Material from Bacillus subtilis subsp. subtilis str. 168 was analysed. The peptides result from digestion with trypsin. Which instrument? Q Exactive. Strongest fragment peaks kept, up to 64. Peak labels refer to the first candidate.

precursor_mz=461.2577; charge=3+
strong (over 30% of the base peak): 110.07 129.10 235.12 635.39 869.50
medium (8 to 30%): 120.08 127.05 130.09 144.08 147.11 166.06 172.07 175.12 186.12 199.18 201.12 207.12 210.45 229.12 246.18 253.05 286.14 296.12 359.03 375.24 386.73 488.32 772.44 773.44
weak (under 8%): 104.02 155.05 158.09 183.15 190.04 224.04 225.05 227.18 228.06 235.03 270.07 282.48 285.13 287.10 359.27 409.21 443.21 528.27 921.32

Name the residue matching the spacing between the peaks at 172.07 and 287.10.
The residue mass of aspartate (D) is 115.03, which matches the gap of 115.03.

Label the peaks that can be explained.
- imm(H), 110.07
- imm(F), 120.08
- a2, 144.08
- b2-NH3, 155.05
- y1-NH3, 158.09
- b2, 172.07
- y1, 175.12
- internal-LL-CO, 199.18
- internal-TV, 201.12
- internal-PH-CO, 207.12
- internal-LL, 227.18
- internal-DL, 229.12
- internal-PH, 235.12
- b3-NH3, 270.07
- internal-HF, 285.13
- internal-GDL, 286.14
- b3, 287.10
- y3, 375.24
- y6 2+, 386.73
- y4, 488.32
- y5, 635.39
- y6, 772.44
- y6 iso1, 773.44
- y7, 869.50

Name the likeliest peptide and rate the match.
NGDLLPHFITVR [firm, 99%]